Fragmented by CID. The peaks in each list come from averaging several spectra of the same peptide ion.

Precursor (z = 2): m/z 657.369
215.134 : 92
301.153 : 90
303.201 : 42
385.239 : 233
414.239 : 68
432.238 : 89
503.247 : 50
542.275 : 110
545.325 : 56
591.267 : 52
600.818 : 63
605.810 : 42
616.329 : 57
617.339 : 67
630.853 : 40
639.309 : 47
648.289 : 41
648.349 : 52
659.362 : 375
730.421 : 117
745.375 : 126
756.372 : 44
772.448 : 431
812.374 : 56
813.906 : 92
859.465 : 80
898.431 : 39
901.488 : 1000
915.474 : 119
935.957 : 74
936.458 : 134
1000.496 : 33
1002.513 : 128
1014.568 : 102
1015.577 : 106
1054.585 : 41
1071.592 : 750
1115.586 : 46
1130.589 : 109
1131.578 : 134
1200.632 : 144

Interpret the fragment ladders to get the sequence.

Neutral mass 1312.723 Da (precursor m/z 657.369, 2+).

y ions read from the C-terminal end; the starting point is water plus a proton (19.018):
y? 303.201: +284.183 = a gap, perhaps K + R
y? 432.238: +129.037 = E
y? 545.325: +113.087 = L/I
y? 659.362: +114.037 = N
y? 772.448: +113.086 = L/I
y? 901.488: +129.040 = E
y? 1014.568: +113.080 = L/I
y? 1071.592: +57.024 = G
y? 1200.632: +129.040 = E
MH+ - last y ion: 113.10 = L/I

Sequence with mass gaps: LEGLELNLE[284.183]. Any L could be I.

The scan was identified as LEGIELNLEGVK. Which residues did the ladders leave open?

284.183 Da is GVK, whose residues add up to 284.185.
The whole peptide comes to 1312.724 Da, against 1312.723 measured.

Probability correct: 0.99
Interpreted peaks:
mz,ion
215.13,a2
303.20,y3
432.24,y4
542.28,b5
545.33,y5
600.82,y11++
648.35,p-H2O++
659.36,y6
772.45,y7
901.49,y8
1014.57,y9
1015.58,y9 isotope
1071.59,y10
1200.63,y11